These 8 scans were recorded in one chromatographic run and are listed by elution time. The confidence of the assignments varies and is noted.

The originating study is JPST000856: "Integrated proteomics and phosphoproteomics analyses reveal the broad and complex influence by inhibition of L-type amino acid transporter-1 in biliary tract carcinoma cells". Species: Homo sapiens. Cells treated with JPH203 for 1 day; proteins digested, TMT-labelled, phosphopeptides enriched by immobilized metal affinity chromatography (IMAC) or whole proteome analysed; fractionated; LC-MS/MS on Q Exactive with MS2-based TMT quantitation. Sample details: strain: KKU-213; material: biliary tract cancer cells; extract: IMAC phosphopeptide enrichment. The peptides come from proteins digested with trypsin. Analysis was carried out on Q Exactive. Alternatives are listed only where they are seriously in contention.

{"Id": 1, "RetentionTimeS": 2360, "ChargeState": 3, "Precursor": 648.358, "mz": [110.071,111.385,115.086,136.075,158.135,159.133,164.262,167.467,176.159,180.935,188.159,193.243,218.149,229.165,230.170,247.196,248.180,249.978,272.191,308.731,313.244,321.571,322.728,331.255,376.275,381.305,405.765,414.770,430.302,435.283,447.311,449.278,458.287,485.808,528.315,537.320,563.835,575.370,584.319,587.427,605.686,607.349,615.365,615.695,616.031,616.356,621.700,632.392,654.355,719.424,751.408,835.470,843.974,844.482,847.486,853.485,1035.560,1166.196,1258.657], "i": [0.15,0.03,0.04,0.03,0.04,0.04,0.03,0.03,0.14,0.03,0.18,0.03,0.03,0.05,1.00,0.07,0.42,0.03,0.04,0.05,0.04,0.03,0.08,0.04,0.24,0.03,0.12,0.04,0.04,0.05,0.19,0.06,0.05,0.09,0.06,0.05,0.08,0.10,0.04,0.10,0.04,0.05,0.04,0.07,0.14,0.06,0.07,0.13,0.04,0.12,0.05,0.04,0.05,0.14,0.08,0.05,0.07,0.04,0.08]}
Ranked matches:
* [+229.1629]-K[+229.1629]GPS[+79.9663]STGASGQAK[+229.1629] - 0.85
* [+229.1629]-K[+229.1629]GPSS[+79.9663]TGASGQAK[+229.1629] - 0.05
* [+229.1629]-K[+229.1629]GPSST[+79.9663]GASGQAK[+229.1629] - 0.05
Elemental formula: C71[13C]12H143N19[15N]3O28P | Source protein: SAFB-like transcription modulator (SLTM, Q9NWH9)
Peak assignments under the best match: 230.17 is cleaved tag; 376.28 is y1; 447.31 is y2; 616.03 is precursor-H3PO4 3+ M+1; 632.39 is y4; 719.42 is y5; 405.77 is b4-H3PO4 2+; 587.43 is b1; 575.37 is y3; 563.84 is b8-H3PO4 2+; 1258.66 is y12-H3PO4; 847.49 is y7; 322.73 is b2 2+; 1035.56 is y9; 615.70 is precursor-H3PO4 3+; 528.32 is b7-H3PO4 2+; 449.28 is b5-H3PO4 2+; 607.35 is b9-H3PO4 2+; 615.37 is y4-NH3

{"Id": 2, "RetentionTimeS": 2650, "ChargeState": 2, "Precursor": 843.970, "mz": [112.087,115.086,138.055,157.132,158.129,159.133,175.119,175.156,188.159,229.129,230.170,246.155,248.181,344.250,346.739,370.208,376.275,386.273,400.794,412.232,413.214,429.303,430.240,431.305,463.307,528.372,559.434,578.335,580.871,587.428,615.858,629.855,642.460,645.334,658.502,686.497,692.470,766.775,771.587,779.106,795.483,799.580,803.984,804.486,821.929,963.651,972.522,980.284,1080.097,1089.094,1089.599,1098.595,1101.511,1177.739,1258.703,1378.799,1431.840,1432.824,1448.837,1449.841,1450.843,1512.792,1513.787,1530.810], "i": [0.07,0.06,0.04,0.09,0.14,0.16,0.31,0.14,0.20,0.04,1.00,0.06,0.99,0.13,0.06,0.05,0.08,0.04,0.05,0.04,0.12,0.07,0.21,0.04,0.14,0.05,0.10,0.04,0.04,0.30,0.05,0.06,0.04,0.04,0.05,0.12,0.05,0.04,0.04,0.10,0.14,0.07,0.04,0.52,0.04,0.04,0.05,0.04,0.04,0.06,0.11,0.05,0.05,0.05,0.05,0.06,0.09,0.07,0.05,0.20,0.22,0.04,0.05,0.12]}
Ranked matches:
* [+229.1629]-K[+229.1629]VIY[+79.9663]SQPSAR - 0.95
Elemental formula: C67[13C]8H126N17[15N]2O22P | Source protein: Junctional adhesion molecule A (F11R, Q9Y624)
Peak assignments: 230.17 is cleaved tag; 175.12 is y1; 587.43 is b1; 430.24 is y4; 686.50 is b2; 413.21 is y4-NH3; 559.43 is a1; 799.58 is b3; 112.09 is Imm-R-NH3; 246.16 is y2; 658.50 is a2; 771.59 is a3; 229.13 is y2-NH3; 412.23 is y4-H2O; 645.33 is y6

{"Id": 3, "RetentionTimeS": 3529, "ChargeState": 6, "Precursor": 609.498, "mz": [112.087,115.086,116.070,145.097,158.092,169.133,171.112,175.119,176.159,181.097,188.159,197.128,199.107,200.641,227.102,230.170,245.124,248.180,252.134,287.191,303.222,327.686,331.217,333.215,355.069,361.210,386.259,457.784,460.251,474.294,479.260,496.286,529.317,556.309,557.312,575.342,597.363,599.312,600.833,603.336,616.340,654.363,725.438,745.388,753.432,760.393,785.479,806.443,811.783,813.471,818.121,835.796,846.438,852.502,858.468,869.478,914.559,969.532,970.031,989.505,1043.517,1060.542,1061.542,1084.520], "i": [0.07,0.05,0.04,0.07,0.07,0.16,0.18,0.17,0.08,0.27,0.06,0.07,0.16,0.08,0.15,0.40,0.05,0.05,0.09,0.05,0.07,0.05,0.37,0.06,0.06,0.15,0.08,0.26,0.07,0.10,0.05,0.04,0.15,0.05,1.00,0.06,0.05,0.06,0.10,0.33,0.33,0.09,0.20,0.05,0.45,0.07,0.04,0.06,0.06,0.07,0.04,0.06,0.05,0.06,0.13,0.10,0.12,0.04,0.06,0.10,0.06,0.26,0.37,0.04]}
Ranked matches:
* [+229.1629]-TPEPVVPTAPELRPSTSTDRPVT[+79.9663]PK[+229.1629]PTSR - 0.65
* [+229.1629]-TPEPVVPTAPELRPS[+79.9663]TSTDRPVTPK[+229.1629]PTSR - 0.05
* [+229.1629]-TPEPVVPTAPELRPSTS[+79.9663]TDRPVTPK[+229.1629]PTSR - 0.05
Peak assignments under the best match: 557.31 is b3; 753.43 is b5; 230.17 is cleaved tag; 331.22 is b1; 457.78 is y6 2+; 725.44 is a5; 175.12 is y1; 529.32 is a3; 914.56 is y6; 654.36 is b4; 460.25 is y4; 303.22 is a1; 158.09 is y1-NH3; 112.09 is Imm-R-NH3; 970.03 is y16-H3PO4 2+ M+1; 852.50 is b6; 245.12 is y2-NH3; 597.36 is y9-H3PO4 2+; 969.53 is y16-H3PO4 2+; 496.29 is int PELR

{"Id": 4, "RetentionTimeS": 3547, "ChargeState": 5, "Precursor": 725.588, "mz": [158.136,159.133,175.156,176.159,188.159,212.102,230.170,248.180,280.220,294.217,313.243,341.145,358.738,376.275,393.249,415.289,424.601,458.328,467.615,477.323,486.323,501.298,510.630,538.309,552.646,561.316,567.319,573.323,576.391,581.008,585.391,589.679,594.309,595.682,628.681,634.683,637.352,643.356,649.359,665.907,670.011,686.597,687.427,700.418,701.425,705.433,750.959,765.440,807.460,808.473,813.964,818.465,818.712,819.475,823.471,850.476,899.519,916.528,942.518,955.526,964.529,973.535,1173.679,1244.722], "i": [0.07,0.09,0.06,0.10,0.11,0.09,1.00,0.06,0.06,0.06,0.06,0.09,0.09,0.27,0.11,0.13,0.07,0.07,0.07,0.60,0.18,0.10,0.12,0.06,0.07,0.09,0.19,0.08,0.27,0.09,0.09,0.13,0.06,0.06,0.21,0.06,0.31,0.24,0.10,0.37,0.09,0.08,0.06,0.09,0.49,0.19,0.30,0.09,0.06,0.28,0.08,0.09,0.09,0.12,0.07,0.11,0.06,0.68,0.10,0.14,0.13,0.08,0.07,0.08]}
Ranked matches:
* [+229.1629]-K[+229.1629]ES[+79.9663]K[+229.1629]EEETS[+79.9663]IDVAGK[+229.1629]PNEVTK[+229.1629] - 0.60
* [+229.1629]-K[+229.1629]ES[+79.9663]K[+229.1629]EEET[+79.9663]SIDVAGK[+229.1629]PNEVTK[+229.1629] - 0.35
Source protein: Monocarboxylate transporter 1 (SLC16A1, P53985)
Peak assignments under the best match: 230.17 is cleaved tag; 916.53 is y6; 477.32 is y2; 701.43 is y9 2+; 665.91 is y8 2+; 750.96 is y10 2+; 808.47 is y11 2+; 376.28 is y1; 576.39 is y3; 705.43 is y4; 486.32 is int AGK[+229.1629]; 819.48 is y5; 393.25 is b3-H3PO4 2+; 585.39 is int VAGK[+229.1629]; 341.15 is int PNE; 765.44 is b7-H3PO4 2+; 212.10 is int PN; 358.74 is b2 2+; 687.43 is y4-H2O; 294.22 is b1 2+

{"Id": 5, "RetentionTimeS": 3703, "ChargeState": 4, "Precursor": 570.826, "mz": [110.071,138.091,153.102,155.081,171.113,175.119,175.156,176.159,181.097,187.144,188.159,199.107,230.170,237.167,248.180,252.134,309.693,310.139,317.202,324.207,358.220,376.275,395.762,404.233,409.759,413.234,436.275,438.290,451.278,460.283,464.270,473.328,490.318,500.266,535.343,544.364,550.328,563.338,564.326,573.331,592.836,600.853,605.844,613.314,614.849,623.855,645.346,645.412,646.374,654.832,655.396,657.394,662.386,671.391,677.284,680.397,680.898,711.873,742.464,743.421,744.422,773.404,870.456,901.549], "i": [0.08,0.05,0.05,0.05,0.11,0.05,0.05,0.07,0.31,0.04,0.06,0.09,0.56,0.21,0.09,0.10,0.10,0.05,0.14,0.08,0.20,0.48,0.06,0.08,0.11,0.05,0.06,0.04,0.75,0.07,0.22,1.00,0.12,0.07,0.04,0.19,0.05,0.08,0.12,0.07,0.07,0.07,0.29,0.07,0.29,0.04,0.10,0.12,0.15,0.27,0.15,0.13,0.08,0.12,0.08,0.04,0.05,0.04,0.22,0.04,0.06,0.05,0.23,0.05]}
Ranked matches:
* [+229.1629]-SSGK[+229.1629]T[+79.9663]PETLVPTAPK[+229.1629] - 0.98
Elemental formula: C90[13C]12H174N20[15N]3O32P | Source protein: Mediator of DNA damage checkpoint protein 1 (MDC1, Q14676)
Peak assignments: 473.33 is y2; 451.28 is b5-H3PO4 2+; 230.17 is cleaved tag; 376.28 is y1; 181.10 is int PT-H2O; 614.85 is b8-H3PO4 2+; 654.83 is b8-H2O 2+; 742.46 is y5; 237.17 is y2 2+; 544.36 is y3; 317.20 is b1; 645.41 is y4; 671.39 is b9-H3PO4 2+; 564.33 is b7-H3PO4 2+; 171.11 is int PT-CO; 409.76 is b4 2+; 199.11 is int PT; 404.23 is b2; 500.27 is b5 2+; 613.31 is b7 2+; 901.55 is b5-H3PO4; 711.87 is b9-NH3 2+

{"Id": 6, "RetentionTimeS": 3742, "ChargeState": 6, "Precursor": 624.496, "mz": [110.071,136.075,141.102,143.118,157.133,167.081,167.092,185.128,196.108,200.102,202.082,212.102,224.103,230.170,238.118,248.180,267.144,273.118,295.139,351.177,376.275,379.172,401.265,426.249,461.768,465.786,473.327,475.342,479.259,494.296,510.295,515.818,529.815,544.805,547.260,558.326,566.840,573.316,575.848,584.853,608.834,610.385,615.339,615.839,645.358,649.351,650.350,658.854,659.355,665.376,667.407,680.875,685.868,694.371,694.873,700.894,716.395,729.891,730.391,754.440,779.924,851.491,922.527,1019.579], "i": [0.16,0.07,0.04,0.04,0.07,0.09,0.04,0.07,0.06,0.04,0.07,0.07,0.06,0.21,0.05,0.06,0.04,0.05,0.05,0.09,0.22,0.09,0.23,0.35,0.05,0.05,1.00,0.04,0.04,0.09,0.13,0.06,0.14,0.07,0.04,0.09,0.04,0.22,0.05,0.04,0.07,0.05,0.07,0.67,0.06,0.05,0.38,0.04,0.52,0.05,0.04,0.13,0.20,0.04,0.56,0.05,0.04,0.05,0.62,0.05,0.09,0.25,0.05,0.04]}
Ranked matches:
* [+229.1629]-K[+229.1629]VDEGAGDSAAVASGGAQTLALAGS[+79.9663]PAPSGHPK[+229.1629] - 0.99
Elemental formula: C149[13C]12H265N41[15N]3O55P | Source protein: Opioid growth factor receptor (OGFR, Q9NZT2)
Peak assignments: 473.33 is y2; 615.84 is b8 2+; 730.39 is b11 2+; 694.87 is b10 2+; 659.36 is b9 2+; 650.35 is b9-H2O 2+; 426.25 is y6 2+; 851.49 is y6; 401.27 is b3 2+; 376.28 is y1; 573.32 is y10-H3PO4 2+; 230.17 is cleaved tag; 685.87 is b10-H2O 2+; 110.07 is Imm-H; 529.82 is b6 2+; 510.30 is y8 2+; 558.33 is b7 2+; 494.30 is b5 2+; 379.17 is int PSGH; 779.92 is b12 2+; 202.08 is int SGG; 608.83 is y11-H3PO4 2+; 157.13 is int LA-CO; 544.81 is y9-H3PO4 2+; 185.13 is int LA; 273.12 is int ASGG; 922.53 is y7; 665.38 is y12-H3PO4 2+; 461.77 is y7 2+; 700.89 is y13-H3PO4 2+; 465.79 is b4 2+; 754.44 is y5; 610.39 is y3; 667.41 is y4; 547.26 is int PAPSGH; 200.10 is int AQ; 1019.58 is y8

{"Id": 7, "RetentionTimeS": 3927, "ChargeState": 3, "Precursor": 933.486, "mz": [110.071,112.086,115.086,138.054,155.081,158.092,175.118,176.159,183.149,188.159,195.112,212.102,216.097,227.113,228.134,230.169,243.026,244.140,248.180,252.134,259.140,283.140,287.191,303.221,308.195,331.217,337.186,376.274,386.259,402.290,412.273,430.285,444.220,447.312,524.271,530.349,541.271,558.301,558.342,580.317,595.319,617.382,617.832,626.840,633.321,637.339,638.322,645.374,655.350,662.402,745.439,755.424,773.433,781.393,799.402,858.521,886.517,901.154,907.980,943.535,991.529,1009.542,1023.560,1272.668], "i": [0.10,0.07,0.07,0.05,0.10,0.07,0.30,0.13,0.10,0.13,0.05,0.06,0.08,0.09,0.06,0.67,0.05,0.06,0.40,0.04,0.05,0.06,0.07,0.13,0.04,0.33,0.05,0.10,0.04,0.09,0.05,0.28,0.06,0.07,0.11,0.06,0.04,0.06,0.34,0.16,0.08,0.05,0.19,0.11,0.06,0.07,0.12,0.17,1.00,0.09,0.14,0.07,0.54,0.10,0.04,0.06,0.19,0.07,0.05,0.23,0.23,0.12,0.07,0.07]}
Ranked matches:
* [+229.1629]-TVQSQIGPPLTDSRPLGS[+79.9663]PPNATR - 0.55
* [+229.1629]-TVQSQIGPPLTDS[+79.9663]RPLGSPPNATR - 0.35
* [+229.1629]-TVQSQIGPPLT[+79.9663]DSRPLGSPPNATR - 0.10
Source protein: PHD finger protein 12 (PHF12, Q96QT6)
Peak assignments under the best match: 655.35 is y6; 230.17 is cleaved tag; 773.43 is b5; 558.34 is b3; 331.22 is b1; 175.12 is y1; 430.29 is b2; 943.54 is b7; 991.53 is y10-H3PO4; 617.83 is y12-H3PO4 2+; 886.52 is b6; 645.37 is b4; 745.44 is a5; 303.22 is a1; 638.32 is y6-NH3; 524.27 is int PPLTD; 155.08 is int GP; 781.39 is y8-H3PO4; 402.29 is a2; 216.10 is int QS; 755.42 is b5-H2O; 1023.56 is b8-NH3; 637.34 is y6-H2O; 112.09 is Imm-R-NH3; 158.09 is y1-NH3; 283.14 is int PNA; 558.30 is y5; 228.13 is int VQ; 244.14 is int SR; 858.52 is a6; 212.10 is int PN; 444.22 is y4-NH3; 530.35 is a3; 907.98 is y18-H3PO4 2+; 617.38 is a4; 259.14 is y2-NH3; 195.11 is int PP; 412.27 is b2-H2O; 252.13 is int GPP; 308.20 is int PPL; 541.27 is y5-NH3

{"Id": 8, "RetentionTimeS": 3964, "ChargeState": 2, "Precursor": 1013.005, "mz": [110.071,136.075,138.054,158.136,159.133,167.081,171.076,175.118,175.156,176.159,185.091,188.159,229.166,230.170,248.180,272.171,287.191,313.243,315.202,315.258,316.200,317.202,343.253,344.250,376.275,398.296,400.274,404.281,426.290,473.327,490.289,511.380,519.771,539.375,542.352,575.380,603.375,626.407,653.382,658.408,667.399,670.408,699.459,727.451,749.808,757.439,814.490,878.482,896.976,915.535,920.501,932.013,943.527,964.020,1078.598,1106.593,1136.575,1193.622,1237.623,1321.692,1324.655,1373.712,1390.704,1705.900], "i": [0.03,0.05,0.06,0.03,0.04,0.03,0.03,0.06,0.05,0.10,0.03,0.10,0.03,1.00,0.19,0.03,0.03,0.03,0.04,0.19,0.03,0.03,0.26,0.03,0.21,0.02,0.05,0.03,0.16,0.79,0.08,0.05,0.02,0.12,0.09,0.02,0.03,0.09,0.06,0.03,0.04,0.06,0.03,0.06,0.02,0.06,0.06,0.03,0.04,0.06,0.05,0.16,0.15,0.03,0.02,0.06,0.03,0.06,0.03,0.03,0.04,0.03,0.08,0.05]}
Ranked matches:
* [+229.1629]-LM[+15.9949]LSTSEYSQS[+79.9663]PK[+229.1629] - 0.98
Elemental formula: C79[13C]8H144N17[15N]2O31PS | Source protein: TP53-binding protein 1 (TP53BP1, Q12888)
Peak assignments: 230.17 is cleaved tag; 473.33 is y2; 343.25 is b1; 376.28 is y1; 315.26 is a1; 426.29 is b2-CH4SO; 943.53 is b7-CH4SO; 539.38 is b3-CH4SO; 626.41 is b4-CH4SO; 542.35 is y3-H3PO4; 490.29 is b2; 1106.59 is b8-CH4SO; 1193.62 is b9-CH4SO; 670.41 is y4-H3PO4; 814.49 is b6-CH4SO; 757.44 is y5-H3PO4; 727.45 is b5-CH4SO; 920.50 is y6-H3PO4; 136.08 is Imm-Y; 1324.66 is y10-H3PO4; 1237.62 is y9-H3PO4; 603.38 is b3; 1136.58 is y8-H3PO4; 878.48 is b6; 964.02 is precursor-H3PO4 2+; 575.38 is a3